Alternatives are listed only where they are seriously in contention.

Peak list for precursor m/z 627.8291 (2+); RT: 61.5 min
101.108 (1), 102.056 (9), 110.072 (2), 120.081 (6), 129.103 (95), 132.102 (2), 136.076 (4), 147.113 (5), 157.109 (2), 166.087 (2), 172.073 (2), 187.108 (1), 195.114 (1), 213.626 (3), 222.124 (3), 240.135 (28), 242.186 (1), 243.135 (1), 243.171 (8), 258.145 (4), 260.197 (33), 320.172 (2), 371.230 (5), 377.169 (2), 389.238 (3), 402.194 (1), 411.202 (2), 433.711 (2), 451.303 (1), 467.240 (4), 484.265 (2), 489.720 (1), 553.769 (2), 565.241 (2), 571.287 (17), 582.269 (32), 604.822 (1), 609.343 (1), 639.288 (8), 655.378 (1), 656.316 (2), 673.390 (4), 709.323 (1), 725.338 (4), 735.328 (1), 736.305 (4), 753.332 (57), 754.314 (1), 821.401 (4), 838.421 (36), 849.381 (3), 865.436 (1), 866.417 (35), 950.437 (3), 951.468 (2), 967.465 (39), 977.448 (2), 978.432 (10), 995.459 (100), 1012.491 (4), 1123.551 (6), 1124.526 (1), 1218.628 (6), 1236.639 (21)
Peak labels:
132.102	y1+ +L
260.197	y2+ +K
389.238	y3+ +E
673.390	y6+ +GNL
320.172	b2+ +RY
467.240	b3+ +F
582.269	b4+ +D
639.288	b5+ +G
753.332	b6+ +N
377.169	b6++
866.417	b7+ +L
433.711	b7++
995.459	b8+ +E
1123.551	b9+ +K
242.186	y2-H2O+
243.171	y2-NH3+
371.230	y3-H2O+
655.378	y6-H2O+
565.241	b4-NH3+
735.328	b6-H2O+
736.305	b6-NH3+
849.381	b7-NH3+
977.448	b8-H2O+
978.432	b8-NH3+
489.720	b8-NH3++
553.769	b9-NH3++
725.338	a6+
838.421	a7+
967.465	a8+
172.073	int. GN
240.135	int. EK-H2O
243.135	int. LE
258.145	int. EK
101.108	imm. K
102.056	imm. E
120.081	imm. F
136.076	imm. Y
Candidate peptides:
  RYFDGNLEKL (confident, 99%)
Modified residues: none; Elemental formula: C57H87N15O17; Calculated mass: 1253.6404 Da; Mass error: +2.6 ppm; Share of listed intensity explained: 71%; Bond coverage: 8 of 9; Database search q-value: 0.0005; Source protein: E3 ubiquitin-protein ligase ARIH1 (ARIH1, Q9Y4X5); Neutral mass: 1253.644 Da; Residues the ladder does not order: R1-Y2

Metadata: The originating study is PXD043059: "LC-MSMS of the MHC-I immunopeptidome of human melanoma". The sample analysed here came from Homo sapiens. Sample conditions: extract: MHC class I immunoprecipitated peptides. These are peptides measured without any protease digest. Instrument = orbitrap.